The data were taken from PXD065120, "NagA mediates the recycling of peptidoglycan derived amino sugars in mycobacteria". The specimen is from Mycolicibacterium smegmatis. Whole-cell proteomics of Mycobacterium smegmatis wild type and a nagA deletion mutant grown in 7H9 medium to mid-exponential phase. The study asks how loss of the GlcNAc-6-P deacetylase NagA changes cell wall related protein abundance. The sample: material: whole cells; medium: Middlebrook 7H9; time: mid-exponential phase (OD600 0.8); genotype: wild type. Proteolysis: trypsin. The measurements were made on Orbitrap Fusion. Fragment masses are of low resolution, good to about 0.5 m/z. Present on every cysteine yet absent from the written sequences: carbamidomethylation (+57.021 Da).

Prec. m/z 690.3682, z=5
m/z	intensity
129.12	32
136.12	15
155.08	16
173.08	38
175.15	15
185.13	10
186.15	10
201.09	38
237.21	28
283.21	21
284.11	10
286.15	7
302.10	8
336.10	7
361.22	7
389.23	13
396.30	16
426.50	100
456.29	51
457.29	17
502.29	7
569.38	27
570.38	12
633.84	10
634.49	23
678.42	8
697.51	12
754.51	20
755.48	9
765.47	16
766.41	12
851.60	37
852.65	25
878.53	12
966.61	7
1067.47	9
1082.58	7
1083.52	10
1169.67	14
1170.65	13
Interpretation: AETYGDIAKLEQLLDEHANVSALDPGKLPAIR
Confidence: 90%
Elemental formula: C152H247N41O50
Calculated mass: 3446.8045 Da
Backbone bonds with an ion: 9 of 31
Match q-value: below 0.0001
Source protein: Cobaltochelatase, CobN subunit (cobN, A0QZ17)
Protein positions: 601-632
Organism: Mycolicibacterium smegmatis
Residues the ladder does not order: A1-E2, Y4-L23, P29-I31
Annotation:
  136.12 Imm-Y
  173.08 a2
  175.15 y1
  201.09 b2
  302.10 b3
  426.50 y8(2+)
  456.29 y4
  457.29 y4 13C
  569.38 y5
  570.38 y5 13C
  697.51 y6
  754.51 y7
  755.48 y7 13C
  851.60 y8
  852.65 y8 13C
  966.61 y9
  1083.52 y30(3+)